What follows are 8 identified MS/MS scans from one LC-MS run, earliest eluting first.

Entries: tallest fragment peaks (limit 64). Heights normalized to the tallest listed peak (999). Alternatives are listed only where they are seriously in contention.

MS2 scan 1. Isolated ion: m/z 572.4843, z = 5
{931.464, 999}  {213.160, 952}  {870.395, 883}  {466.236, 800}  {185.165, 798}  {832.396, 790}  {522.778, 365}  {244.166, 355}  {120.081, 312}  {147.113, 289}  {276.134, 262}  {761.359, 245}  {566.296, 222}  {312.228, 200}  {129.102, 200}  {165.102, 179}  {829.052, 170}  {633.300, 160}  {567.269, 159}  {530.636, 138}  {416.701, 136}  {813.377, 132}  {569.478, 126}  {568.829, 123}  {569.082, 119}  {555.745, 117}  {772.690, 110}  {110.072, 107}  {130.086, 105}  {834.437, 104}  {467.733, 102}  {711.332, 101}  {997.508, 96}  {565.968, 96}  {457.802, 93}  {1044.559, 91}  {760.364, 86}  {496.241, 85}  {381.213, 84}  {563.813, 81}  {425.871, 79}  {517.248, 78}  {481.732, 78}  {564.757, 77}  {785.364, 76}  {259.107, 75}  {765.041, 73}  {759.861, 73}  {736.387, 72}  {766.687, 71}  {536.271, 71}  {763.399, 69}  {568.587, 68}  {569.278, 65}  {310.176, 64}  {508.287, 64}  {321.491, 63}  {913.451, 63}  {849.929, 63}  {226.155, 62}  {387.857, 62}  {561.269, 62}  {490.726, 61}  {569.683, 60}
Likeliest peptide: RSVSHGSNHAQNAEEQRNEPSVSIPK - 90%
Formula: C116H188N42O43 | Precursor mass error: +1.2 ppm | Intensity explained: 18% | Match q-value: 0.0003
Peak assignments: 244.166 -> y2; 147.113 -> y1; 129.102 -> y1-H2O; 569.478 -> precursor-NH3^5 iso2; 569.082 -> precursor-NH3^5; 772.690 -> b21+++; 110.072 -> Imm-H; 130.086 -> y1-NH3; 711.332 -> b19+++; 563.813 -> y10++; 425.871 -> b12+++; 517.248 -> b10++; 481.732 -> b9++; 569.278 -> precursor-NH3^5 iso1; 321.491 -> b9+++; 913.451 -> y16++; 226.155 -> y2-H2O; 387.857 -> b11+++; 569.683 -> precursor-NH3^5 iso3
Apparently also in the isolation window: VLVAQHDAYK, charge 2, m/z 572.31; its peaks: 213.160 -> b2; 310.176 -> y2; 312.228 -> b3; 381.213 -> y3; 496.241 -> y4; 633.300 -> y5; 761.359 -> y6; 832.396 -> y7; 931.464 -> y8; 997.508 -> b9

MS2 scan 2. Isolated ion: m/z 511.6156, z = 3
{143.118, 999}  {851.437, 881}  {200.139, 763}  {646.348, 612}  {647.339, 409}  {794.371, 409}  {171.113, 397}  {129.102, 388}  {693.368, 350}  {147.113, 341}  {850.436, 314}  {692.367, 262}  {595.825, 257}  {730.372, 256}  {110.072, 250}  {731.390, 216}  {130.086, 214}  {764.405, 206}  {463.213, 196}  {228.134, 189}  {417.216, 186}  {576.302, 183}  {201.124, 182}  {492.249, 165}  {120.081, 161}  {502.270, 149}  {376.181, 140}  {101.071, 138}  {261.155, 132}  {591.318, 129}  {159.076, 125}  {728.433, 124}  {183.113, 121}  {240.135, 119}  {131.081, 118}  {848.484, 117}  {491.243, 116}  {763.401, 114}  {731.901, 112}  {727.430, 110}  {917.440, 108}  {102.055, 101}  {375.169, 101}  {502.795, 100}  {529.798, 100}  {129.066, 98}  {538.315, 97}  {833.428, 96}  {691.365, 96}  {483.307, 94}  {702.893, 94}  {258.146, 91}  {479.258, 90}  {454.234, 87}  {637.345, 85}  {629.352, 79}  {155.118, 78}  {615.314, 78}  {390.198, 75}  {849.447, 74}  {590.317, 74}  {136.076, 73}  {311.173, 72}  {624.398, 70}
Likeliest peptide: AGLTDQVSHHARLK - 99%
Formula: C65H109N23O20 | Precursor mass error: +2.0 ppm | Intensity explained: 30% | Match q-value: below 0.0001
Peak assignments: 200.139 -> y3-NH3++; 646.348 -> y11++; 129.102 -> y1-H2O; 147.113 -> y1; 595.825 -> y10++; 110.072 -> Imm-H; 731.390 -> y13++; 130.086 -> y1-NH3; 101.071 -> a2; 848.484 -> y7; 529.798 -> y9-NH3++; 129.066 -> b2; 538.315 -> y9++; 702.893 -> y12++; 637.345 -> y11-H2O++; 624.398 -> y5
Apparently also in the isolation window: NIM(+15.99)ALSDGGK, charge 2, m/z 511.25; its peaks: 228.134 -> b2; 261.155 -> y3; 375.169 -> b3; 376.181 -> y4; 463.213 -> y5; 576.302 -> y6; 647.339 -> y7; 794.371 -> y8

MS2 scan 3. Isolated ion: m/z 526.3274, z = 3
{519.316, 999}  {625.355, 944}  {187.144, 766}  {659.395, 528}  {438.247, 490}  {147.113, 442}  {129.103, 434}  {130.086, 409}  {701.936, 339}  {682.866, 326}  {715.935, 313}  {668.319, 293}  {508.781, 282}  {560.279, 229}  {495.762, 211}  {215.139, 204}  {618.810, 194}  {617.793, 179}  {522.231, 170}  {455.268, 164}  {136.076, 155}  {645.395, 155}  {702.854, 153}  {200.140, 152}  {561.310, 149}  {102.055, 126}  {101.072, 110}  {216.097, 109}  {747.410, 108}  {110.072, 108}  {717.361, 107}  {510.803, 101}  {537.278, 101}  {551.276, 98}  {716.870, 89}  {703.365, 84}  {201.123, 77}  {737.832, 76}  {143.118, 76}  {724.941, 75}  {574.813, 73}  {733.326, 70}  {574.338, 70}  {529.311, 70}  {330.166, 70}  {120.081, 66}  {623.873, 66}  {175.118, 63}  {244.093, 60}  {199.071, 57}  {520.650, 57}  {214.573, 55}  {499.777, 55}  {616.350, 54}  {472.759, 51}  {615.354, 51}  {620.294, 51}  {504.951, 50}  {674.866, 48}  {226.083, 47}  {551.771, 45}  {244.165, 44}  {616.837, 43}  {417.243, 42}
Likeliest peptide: LARHILTGREVAIK - 90%
Formula: C70H125N23O18 | Precursor mass error: +1.9 ppm | Intensity explained: 23% | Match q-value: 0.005
Peak assignments: 659.395 -> b12++; 147.113 -> y1; 129.103 -> y1-H2O; 130.086 -> y1-NH3; 715.935 -> b13++; 102.055 -> Imm-E; 110.072 -> Imm-H; 574.338 -> b10++; 623.873 -> b11++; 520.650 -> precursor-NH3+++; 615.354 -> b11-NH3++

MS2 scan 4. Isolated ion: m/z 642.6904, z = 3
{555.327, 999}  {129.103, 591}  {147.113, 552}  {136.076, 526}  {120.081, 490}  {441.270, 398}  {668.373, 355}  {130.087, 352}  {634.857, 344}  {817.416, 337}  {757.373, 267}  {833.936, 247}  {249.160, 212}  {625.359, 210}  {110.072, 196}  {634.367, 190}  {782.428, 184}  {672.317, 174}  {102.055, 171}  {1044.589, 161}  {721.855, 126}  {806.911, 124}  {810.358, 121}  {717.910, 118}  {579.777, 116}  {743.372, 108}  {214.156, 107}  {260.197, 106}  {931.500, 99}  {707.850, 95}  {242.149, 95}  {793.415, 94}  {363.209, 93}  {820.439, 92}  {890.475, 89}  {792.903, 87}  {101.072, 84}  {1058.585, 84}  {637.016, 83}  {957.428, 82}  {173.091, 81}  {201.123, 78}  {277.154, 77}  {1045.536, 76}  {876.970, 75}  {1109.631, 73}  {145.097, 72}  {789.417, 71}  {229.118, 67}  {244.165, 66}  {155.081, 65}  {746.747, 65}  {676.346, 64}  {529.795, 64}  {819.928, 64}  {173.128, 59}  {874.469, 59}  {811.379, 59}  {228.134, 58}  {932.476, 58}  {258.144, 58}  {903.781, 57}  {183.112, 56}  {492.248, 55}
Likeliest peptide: RVRQLLDLDPEVECLK - 90%
Formula: C83H144N24O26S | Precursor mass error: +4.6 ppm | Intensity explained: 56% | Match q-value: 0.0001
Peak assignments: 555.327 -> b9++; 129.103 -> y1-H2O; 147.113 -> y1; 120.081 -> b2-NH3++; 441.270 -> b7++; 668.373 -> b11++; 130.087 -> y1-NH3; 817.416 -> y7; 833.936 -> b14++; 782.428 -> b13++; 102.055 -> Imm-E; 717.910 -> b12++; 214.156 -> QL-CO internal; 260.197 -> y2; 242.149 -> QL internal; 363.209 -> y3; 890.475 -> b15++; 101.072 -> Imm-Q; 637.016 -> precursor-NH3+++; 201.123 -> LD-CO internal; 1045.536 -> y9; 876.970 -> y15-NH3++; 1109.631 -> b9; 229.118 -> LD internal; 492.248 -> y4

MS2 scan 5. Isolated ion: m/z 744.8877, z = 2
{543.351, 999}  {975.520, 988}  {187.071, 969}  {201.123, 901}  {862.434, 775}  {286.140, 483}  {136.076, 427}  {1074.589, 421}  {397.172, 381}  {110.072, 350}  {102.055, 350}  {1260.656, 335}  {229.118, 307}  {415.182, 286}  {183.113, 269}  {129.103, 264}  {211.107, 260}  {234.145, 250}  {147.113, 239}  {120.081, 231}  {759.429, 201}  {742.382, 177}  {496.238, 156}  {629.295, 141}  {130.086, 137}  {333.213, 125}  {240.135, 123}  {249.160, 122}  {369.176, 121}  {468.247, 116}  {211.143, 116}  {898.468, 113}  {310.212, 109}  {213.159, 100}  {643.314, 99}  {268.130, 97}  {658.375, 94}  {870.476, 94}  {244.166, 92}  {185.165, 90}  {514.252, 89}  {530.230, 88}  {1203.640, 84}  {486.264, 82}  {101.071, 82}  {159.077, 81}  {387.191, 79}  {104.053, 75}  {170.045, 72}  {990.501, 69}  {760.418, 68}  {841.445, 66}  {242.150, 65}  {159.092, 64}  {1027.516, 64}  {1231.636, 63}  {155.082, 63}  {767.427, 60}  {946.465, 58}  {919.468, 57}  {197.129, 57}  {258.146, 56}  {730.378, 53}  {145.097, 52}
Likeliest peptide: EVGEVLCTDPLVSK - 99%
Formula: C64H109N15O23S | Precursor mass error: +4.5 ppm | Intensity explained: 72% | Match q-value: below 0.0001
Peak assignments: 543.351 -> y5; 975.520 -> y9; 187.071 -> GE internal; 201.123 -> a2; 862.434 -> y8; 286.140 -> b3; 1074.589 -> y10; 397.172 -> b4-H2O; 102.055 -> a1; 1260.656 -> y12; 229.118 -> b2; 415.182 -> b4; 129.103 -> y1-H2O; 211.107 -> b2-H2O; 234.145 -> y2; 147.113 -> y1; 759.429 -> y7; 496.238 -> b5-H2O; 130.086 -> y1-NH3; 333.213 -> y3; 211.143 -> PL internal; 310.212 -> PLV internal; 213.159 -> VL internal; 268.130 -> b3-H2O; 658.375 -> y6; 185.165 -> VL-CO internal; 514.252 -> b5; 1203.640 -> y11; 159.077 -> GE-CO internal; 387.191 -> a4; 258.146 -> a3

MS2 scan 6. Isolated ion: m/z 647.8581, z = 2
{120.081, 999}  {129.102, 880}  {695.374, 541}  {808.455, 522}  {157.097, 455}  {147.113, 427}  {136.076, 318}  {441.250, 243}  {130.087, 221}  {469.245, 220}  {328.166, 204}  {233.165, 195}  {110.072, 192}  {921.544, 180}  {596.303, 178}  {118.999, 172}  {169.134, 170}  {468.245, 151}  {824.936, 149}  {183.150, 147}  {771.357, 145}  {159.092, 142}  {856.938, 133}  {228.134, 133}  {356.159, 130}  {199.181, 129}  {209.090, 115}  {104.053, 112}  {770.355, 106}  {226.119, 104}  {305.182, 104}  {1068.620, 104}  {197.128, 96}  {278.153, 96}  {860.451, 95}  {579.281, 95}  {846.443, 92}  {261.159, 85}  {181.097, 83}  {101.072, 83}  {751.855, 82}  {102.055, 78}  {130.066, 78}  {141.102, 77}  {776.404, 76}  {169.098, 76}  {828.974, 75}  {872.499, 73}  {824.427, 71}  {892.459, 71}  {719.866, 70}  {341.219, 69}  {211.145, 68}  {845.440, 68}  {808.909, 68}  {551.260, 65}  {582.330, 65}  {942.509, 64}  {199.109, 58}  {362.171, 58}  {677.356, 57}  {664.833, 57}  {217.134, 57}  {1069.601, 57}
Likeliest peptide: EPFLLVQYSAK - 99%
Formula: C62H95N13O17 | Precursor mass error: +3.7 ppm | Intensity explained: 58% | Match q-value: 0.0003
Peak assignments: 120.081 -> Imm-F; 129.102 -> y1-H2O; 695.374 -> y6; 808.455 -> y7; 147.113 -> y1; 136.076 -> Imm-Y; 130.087 -> y1-NH3; 469.245 -> b4-H2O; 233.165 -> FL-CO internal; 921.544 -> y8; 596.303 -> y5; 468.245 -> y4; 228.134 -> VQ internal; 356.159 -> b3-H2O; 209.090 -> b2-H2O; 305.182 -> y3; 1068.620 -> y9; 579.281 -> y5-NH3; 261.159 -> FL internal; 101.072 -> Imm-Q; 102.055 -> a1; 341.219 -> LVQ internal; 582.330 -> b5-H2O; 199.109 -> a2; 677.356 -> y6-H2O

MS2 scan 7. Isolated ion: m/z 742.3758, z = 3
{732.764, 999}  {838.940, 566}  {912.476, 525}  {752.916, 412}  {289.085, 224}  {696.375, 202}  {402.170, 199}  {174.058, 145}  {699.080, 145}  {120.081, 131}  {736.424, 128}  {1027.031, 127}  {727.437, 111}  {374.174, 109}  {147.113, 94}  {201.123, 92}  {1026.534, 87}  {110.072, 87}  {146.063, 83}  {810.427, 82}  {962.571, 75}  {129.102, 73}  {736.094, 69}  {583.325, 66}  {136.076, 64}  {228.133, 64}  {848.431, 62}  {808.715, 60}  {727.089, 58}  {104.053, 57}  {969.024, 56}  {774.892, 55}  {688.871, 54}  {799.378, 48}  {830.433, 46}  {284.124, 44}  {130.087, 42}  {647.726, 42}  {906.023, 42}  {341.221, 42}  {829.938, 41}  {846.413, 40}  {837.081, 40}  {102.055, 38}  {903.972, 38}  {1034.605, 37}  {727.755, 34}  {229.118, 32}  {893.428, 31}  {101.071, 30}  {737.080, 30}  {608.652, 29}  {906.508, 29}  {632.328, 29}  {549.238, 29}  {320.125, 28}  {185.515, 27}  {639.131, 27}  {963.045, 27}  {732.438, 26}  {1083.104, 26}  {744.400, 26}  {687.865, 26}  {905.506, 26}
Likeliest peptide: (+42.01)-MDLFGDLPEPERAPRPSAGK - 90%
Formula: C97H153N27O31S | Precursor mass error: +4.9 ppm | Intensity explained: 57% | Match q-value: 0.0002
Peak assignments: 838.940 -> y16++; 912.476 -> y17++; 752.916 -> y14++; 289.085 -> b2; 696.375 -> y13++; 402.170 -> b3; 174.058 -> b1; 120.081 -> Imm-F; 1027.031 -> y19++ iso1; 374.174 -> a3; 147.113 -> y1; 201.123 -> DL-CO internal; 1026.534 -> y19++; 146.063 -> a1; 810.427 -> y15++; 129.102 -> y1-H2O; 583.325 -> y11++; 104.053 -> Imm-M; 969.024 -> y18++; 830.433 -> y16-NH3++; 130.087 -> y1-NH3; 829.938 -> y16-H2O++; 102.055 -> Imm-E; 229.118 -> DL internal; 608.652 -> y17+++; 549.238 -> b4; 320.125 -> FGD internal; 744.400 -> y14-NH3++; 687.865 -> y13-NH3++

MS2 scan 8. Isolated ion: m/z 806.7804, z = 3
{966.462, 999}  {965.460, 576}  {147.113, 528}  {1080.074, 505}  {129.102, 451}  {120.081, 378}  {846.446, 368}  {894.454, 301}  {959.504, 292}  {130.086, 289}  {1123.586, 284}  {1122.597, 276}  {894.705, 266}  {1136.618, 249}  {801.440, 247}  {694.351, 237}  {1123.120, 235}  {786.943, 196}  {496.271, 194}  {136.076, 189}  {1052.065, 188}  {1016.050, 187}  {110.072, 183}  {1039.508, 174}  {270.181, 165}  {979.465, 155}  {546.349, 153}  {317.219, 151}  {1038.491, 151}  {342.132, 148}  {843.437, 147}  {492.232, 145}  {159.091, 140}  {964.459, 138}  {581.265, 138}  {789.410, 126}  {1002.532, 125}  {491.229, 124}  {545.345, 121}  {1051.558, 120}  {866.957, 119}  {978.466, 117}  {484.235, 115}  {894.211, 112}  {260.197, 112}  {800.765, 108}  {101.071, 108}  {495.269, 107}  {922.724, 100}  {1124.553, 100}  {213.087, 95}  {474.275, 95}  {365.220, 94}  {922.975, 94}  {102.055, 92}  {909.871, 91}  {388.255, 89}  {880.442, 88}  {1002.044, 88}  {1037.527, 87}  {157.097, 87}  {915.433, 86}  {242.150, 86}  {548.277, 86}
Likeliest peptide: GALYRIGDLQAFVGRDAGGIAGLK - 90%
Formula: C108H176N32O31 | Precursor mass error: +0.6 ppm | Intensity explained: 40% | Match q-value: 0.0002
Peak assignments: 147.113 -> y1; 1080.074 -> b22++; 129.102 -> y1-H2O; 120.081 -> Imm-F; 846.446 -> b8; 959.504 -> b19++; 130.086 -> y1-NH3; 1136.618 -> b23++; 801.440 -> y9; 786.943 -> y16++; 136.076 -> Imm-Y; 1052.065 -> b21++ iso1; 1016.050 -> b20++; 317.219 -> y3; 1051.558 -> b21++; 866.957 -> b16++; 260.197 -> y2; 800.765 -> precursor-H2O+++; 101.071 -> a2; 388.255 -> y4; 242.150 -> b3

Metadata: Sample source (organism): Mus musculus. Recorded for this sample: strain: C57BL/10J; extract: SDS lysate, MED FASP LysC and trypsin digest. Cleaved with trypsin. MS2 spectra: HCD, acquired on Q Exactive HF.